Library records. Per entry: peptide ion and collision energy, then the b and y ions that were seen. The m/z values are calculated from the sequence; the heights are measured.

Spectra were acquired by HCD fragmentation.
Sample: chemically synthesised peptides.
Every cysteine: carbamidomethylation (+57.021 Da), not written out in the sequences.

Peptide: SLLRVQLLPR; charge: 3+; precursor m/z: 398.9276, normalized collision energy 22
201.123[110] [b2] 272.172[50] [y2] 349.221[10] [b6++] 385.256[20] [y3] 441.288[70] [y7++] 497.830[999] [y8++]
498.340[559] [y4] 554.372[40] [y9++]

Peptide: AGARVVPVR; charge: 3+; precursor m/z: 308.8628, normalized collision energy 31
129.066[80] [b2] 175.119[589] [y1] 178.606[30] [b4++] 186.124[100] [y3++] 274.187[150] [y2] 356.204[370] [b4]
363.243[10] [y6++] 371.240[829] [y3] 398.761[130] [y7++] 427.272[999] [y8++] 455.272[130] [b5] 470.309[100] [y4]
554.341[20] [b6] 569.377[140] [y5]

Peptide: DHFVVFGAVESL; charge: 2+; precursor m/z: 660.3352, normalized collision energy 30
132.102[330] [y1] 219.134[699] [y2] 253.093[180] [b2] 348.177[100] [y3] 400.162[310] [b3] 401.698[80] [b7++]
437.216[150] [b8++] 447.245[30] [y4] 486.751[40] [b9++] 499.230[400] [b4] 551.272[10] [b10++] 575.304[10] [y6]
598.298[400] [b5] 722.372[30] [y7] 745.367[180] [b6] 802.388[330] [b7] 873.425[999] [b8] 972.494[320] [b9]
1101.536[140] [b10] 1188.568[20] [b11]

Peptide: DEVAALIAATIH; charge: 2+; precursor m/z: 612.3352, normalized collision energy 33
156.077[789] [y1] 245.077[999] [b2] 269.161[170] [y2] 344.145[410] [b3] 370.208[140] [y3] 415.182[210] [b4]
441.246[180] [y4] 486.219[210] [b5] 512.283[290] [y5] 599.304[100] [b6] 625.367[290] [y6] 712.388[30] [b7]
738.451[230] [y7] 809.488[220] [y8] 880.525[250] [y9] 979.594[40] [y10]

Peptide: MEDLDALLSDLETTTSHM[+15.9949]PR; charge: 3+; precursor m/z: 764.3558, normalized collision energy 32
175.119[20] [y1] 261.090[549] [b2] 272.172[280] [y2] 322.153[10] [y5++] 376.117[999] [b3] 419.207[160] [y3]
423.200[20] [y7++] 473.724[60] [y8++] 489.201[50] [b4] 538.245[60] [y9++] 556.266[150] [y4] 594.788[120] [y10++]
604.228[80] [b5] 643.298[200] [y5] 652.301[90] [y11++] 675.265[80] [b6] 695.817[290] [y12++] 744.346[180] [y6]
752.359[450] [y13++] 788.349[80] [b7] 808.901[220] [y14++] 844.420[210] [y15++] 845.393[330] [y7] 901.933[260] [y16++]
946.441[430] [y8] 958.475[130] [y17++] 1015.989[160] [y18++] 1075.484[300] [y9] 1080.510[60] [y19++] 1188.568[150] [y10]
1303.595[140] [y11] 1390.627[310] [y12] 1503.711[100] [y13]

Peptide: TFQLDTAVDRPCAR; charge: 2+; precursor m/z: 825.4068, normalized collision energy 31
175.119[100] [y1] 246.156[10] [y2] 249.123[70] [b2] 377.182[160] [b3] 472.740[20] [y8++] 490.266[20] [b4]
503.239[240] [y4] 523.264[999] [y9++] 580.777[50] [y10++] 605.293[40] [b5] 637.320[20] [y11++] 659.341[390] [y5]
701.349[70] [y12++] 706.341[20] [b6] 774.883[20] [y13++] 777.378[40] [b7] 873.436[10] [y7] 876.446[20] [b8]
991.473[40] [b9] 1045.521[20] [y9] 1147.574[70] [b10] 1160.548[20] [y10] 1475.695[20] [b13]

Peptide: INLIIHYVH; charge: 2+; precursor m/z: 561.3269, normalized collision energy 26
156.077[490] [y1] 228.134[999] [b2] 255.145[70] [y2] 334.679[50] [y5++] 341.218[859] [b3] 391.221[50] [y6++]
418.208[240] [y3] 447.763[440] [y7++] 454.302[270] [b4] 504.785[649] [y8++] 555.267[430] [y4] 567.386[50] [b5]
668.352[819] [y5] 704.445[80] [b6] 781.436[579] [y6] 867.509[90] [b7] 894.520[480] [y7] 966.577[310] [b8]
1008.562[180] [y8]

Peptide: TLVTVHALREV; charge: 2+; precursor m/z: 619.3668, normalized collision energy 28
118.086[20] [y1] 215.139[699] [b2] 314.207[240] [b3] 362.709[190] [y6++] 403.230[100] [y3] 412.243[80] [y7++]
415.255[220] [b4] 462.767[450] [y8++] 496.306[350] [b9++] 512.301[789] [y9++] 514.324[50] [b5] 516.314[140] [y4]
560.827[190] [b10++] 568.843[110] [y10++] 587.351[380] [y5] 651.382[90] [b6] 722.420[70] [b7] 724.410[999] [y6]
823.478[280] [y7] 835.504[40] [b8] 924.526[679] [y8] 1023.595[370] [y9]